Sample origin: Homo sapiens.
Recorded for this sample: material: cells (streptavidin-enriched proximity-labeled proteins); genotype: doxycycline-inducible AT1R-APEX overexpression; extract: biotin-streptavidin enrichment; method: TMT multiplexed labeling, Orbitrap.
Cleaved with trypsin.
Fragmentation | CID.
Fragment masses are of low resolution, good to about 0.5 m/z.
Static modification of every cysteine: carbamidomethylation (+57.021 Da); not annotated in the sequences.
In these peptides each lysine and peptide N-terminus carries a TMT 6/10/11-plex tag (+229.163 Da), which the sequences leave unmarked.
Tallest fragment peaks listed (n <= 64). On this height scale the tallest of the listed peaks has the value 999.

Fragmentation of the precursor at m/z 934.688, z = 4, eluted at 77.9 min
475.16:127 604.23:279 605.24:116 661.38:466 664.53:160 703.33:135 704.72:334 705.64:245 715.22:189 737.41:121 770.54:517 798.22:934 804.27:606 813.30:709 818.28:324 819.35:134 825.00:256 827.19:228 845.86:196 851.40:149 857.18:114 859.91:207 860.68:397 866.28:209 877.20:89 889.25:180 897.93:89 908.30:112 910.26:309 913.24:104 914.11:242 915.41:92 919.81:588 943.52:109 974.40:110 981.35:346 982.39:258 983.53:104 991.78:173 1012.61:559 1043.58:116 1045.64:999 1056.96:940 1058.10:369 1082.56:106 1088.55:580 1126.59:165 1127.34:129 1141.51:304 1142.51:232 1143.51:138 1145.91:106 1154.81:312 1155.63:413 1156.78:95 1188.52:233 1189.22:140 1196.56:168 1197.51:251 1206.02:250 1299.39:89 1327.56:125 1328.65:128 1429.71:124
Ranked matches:
  SMLLNYQHHWIVDNMPVTWCYDVEDGQR, 99%
Modifications: only the fixed ones
Matched intensity: 27%
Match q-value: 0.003
Protein: Transmembrane 9 superfamily member 2 (TM9SF2, Q99805)
Residues: 145-172
Observed mass: 3734.723 Da
Residues the ladder does not order: S1-I11, V12-N14, P16-V17, D25-R28
Marked peaks:
475.16,y(4)
604.23,y(5)
605.24,y(5) isotope
661.38,b(14)+++
703.33,y(6)
704.72,b(15)+++
818.28,y(7)
819.35,y(7) isotope
827.19,b(11)++
981.35,y(8)
982.39,y(8) isotope
1056.96,b(15)++
1141.51,y(9)
1142.51,y(9) isotope
1154.81,b(17)++
1327.56,y(10)